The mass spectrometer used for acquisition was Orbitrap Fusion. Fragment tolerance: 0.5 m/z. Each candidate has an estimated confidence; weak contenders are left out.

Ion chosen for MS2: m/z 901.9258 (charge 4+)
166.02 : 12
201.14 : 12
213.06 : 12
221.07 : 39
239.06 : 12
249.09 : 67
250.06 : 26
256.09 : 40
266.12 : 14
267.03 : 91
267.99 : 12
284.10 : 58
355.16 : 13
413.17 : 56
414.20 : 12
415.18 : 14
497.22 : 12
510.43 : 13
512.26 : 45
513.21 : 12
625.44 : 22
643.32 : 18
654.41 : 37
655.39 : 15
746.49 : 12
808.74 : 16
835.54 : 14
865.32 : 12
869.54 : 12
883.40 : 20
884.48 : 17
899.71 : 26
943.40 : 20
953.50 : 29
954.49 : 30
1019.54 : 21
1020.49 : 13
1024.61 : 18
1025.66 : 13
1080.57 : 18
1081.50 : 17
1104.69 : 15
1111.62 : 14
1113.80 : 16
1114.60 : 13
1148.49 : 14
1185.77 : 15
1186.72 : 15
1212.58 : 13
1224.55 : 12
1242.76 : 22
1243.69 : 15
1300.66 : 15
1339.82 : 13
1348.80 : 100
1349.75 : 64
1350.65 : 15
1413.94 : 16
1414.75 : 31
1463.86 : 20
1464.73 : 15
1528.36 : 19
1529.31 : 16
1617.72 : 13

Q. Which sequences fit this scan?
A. EHPWEVMPDLYFYR[+10.0083]DPEEIEK[+8.0142]EEQAAAEK[+8.0142] (prob. 0.99)

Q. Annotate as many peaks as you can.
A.
- 1348.80: y22^2+
- 267.03: b2
- 249.09: b2-H2O or y5^2+
- 284.10: y2
- 899.71: y22^3+
- 1242.76: y20^2+
- 625.44: y6 or b14^3+
- 1019.54: y9
- 883.40: y8
- 943.40: y23^3+
- 1463.86: y24^2+
- 1528.36: y25^2+
- 1113.80: y27^3+
- 808.74: y14^2+
- 1104.69: y18^2+
- 1148.49: y10
- 266.12: y2-H2O
- 1339.82: y22-H2O^2+
- 355.16: y3
- 1020.49: y9 iso1
- 510.43: y9^2+
- 865.32: y8-H2O
- 497.22: y5
- 239.06: a2